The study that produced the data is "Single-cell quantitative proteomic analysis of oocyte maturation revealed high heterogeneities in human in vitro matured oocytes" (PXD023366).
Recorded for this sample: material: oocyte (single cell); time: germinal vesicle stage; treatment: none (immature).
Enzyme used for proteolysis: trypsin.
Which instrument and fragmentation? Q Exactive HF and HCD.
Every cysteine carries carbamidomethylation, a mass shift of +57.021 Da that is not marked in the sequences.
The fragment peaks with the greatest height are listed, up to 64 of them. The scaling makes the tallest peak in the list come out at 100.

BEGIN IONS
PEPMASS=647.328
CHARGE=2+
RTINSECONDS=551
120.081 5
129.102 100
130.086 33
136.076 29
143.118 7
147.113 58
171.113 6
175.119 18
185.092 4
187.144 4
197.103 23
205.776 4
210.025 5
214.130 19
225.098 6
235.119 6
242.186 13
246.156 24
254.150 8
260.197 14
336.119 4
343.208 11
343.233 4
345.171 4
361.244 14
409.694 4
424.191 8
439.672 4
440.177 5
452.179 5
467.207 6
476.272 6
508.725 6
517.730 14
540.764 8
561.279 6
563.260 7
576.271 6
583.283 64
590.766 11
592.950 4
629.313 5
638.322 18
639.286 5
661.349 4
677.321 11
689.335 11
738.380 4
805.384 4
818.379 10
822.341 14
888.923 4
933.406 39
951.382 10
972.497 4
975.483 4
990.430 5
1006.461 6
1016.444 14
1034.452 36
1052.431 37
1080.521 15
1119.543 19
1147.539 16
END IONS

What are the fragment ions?
m/z 129.102: y1-H2O
m/z 130.086: y1-NH3
m/z 136.076: immonium Y
m/z 147.113: y1
m/z 185.092: PS internal
m/z 197.103: b2-NH3
m/z 214.130: b2
m/z 242.186: y2-H2O
m/z 260.197: y2
m/z 343.233: y3-H2O
m/z 345.171: b6²⁺
m/z 361.244: y3
m/z 409.694: b7²⁺
m/z 467.207: b8²⁺
m/z 476.272: y4
m/z 508.725: b9-H2O²⁺
m/z 517.730: b9²⁺
m/z 540.764: y9²⁺
m/z 561.279: b5
m/z 638.322: prec-H2O²⁺
m/z 689.335: b6
m/z 818.379: b7
m/z 933.406: b8
m/z 1006.461: a9
m/z 1016.444: b9-H2O
m/z 1034.452: b9
m/z 1080.521: y9
m/z 1119.543: a10
m/z 1147.539: b10

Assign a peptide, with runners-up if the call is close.
GRPSYQEDTIK (very high, 99%)

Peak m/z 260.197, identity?
It is y2 at m/z 260.197: the last 2 residues (IK), charge 1+.

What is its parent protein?
KH domain-containing protein 3 (KHDC3L, Q587J8), residues 91 to 101.